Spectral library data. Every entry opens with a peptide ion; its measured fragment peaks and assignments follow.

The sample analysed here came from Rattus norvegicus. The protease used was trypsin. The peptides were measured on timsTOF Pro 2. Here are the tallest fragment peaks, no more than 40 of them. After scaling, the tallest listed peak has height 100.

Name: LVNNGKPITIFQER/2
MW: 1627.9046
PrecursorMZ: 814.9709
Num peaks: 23
301.1484 1
396.2196 1
414.2312 3
579.2892 1 y4
626.3817 1
626.3932 1
680.8286 1
681.8615 3
793.4128 2 y6
1003.5551 15 y8
1131.6495 1 y9
1188.6727 7 y10
1303.7007 8
1360.6494 3
1398.7549 1 y12-H2O
1416.7852 13
1515.8508 2
1551.6598 1
1569.6588 2
1610.9318 5
1628.9374 100
1629.8440 2
1631.6812 1
Est. probability: 0.90